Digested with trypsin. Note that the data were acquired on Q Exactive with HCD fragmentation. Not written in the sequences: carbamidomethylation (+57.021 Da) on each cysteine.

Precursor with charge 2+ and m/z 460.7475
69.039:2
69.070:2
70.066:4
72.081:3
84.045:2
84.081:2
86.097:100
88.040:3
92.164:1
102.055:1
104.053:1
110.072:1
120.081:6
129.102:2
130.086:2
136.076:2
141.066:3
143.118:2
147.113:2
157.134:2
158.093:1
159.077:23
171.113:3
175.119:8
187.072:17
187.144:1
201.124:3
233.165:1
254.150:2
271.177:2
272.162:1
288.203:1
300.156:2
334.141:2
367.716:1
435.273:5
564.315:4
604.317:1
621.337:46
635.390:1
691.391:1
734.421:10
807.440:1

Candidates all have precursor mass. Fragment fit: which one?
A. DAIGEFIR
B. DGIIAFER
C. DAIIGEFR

A - DAIGEFIR.

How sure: near certain, 99%
Ion assignments:
| m/z | ion |
|---|---|
| 84.045 | E-H2O immonium |
| 86.097 | L/I immonium |
| 88.040 | a1 |
| 102.055 | E immonium |
| 120.081 | F immonium |
| 143.118 | int IG-CO |
| 158.093 | y1-NH3 |
| 159.077 | a2 |
| 171.113 | int IG |
| 175.119 | y1 |
| 187.072 | b2 |
| 271.177 | y2-NH3 |
| 272.162 | a3 |
| 288.203 | y2 |
| 300.156 | b3 |
| 334.141 | int GEF |
| 367.716 | y6 2+ |
| 435.273 | y3 |
| 564.315 | y4 |
| 621.337 | y5 |
| 734.421 | y6 |